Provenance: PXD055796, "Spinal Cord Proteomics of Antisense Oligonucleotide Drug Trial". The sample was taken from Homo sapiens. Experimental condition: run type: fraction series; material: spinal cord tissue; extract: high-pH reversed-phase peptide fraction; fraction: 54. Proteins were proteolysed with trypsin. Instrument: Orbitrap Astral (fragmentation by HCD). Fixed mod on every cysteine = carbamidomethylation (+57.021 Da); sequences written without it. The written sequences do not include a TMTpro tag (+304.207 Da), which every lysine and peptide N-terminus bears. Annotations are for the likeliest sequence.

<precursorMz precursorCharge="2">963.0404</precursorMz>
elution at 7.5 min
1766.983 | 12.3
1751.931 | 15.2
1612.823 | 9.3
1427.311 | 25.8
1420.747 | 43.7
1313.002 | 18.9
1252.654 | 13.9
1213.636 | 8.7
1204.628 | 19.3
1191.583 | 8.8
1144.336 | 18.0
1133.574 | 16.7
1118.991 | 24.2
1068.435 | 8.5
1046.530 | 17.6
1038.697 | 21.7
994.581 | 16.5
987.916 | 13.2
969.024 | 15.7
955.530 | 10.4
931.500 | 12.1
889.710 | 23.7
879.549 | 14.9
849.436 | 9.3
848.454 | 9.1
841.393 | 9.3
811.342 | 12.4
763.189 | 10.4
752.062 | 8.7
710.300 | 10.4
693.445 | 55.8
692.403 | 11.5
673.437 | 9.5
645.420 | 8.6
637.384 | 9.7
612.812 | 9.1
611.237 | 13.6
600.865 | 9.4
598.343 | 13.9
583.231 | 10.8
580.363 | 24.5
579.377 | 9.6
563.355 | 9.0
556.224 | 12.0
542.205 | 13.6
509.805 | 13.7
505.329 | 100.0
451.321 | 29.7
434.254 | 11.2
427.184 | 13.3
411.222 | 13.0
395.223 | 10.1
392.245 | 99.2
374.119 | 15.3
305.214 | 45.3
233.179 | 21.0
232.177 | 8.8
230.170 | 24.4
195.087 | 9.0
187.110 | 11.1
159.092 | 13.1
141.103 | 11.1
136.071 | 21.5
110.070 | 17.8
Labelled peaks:
  451.321 y1+
  580.363 y2+
  693.445 y3+
  879.549 y5+
  994.581 y6+
  1252.654 y8+
  1420.747 y10+
  392.245 b1+
  505.329 b2+
  931.500 b6+
  1046.530 b7+
  1133.574 b8+
  374.119 int(EED)
  411.222 int(LPAE)
  427.184 int(PAEE)
  542.205 int(PAEED)
  305.214 intact tag
Possible sequences:
1. SLPAEEDSVLEK [0.99]
Chemical formula: C72[13C]14H143N15[15N]4O29
Calculated mass: 1924.0650 Da
Precursor mass error: +0.6 ppm
Cleavages seen: 9 of 11
From protein: Microtubule-associated protein 4 (MAP4, P27816)
Species: Homo sapiens
Precursor neutral mass: 1924.066 Da
Cleavage: one end was not made by the enzyme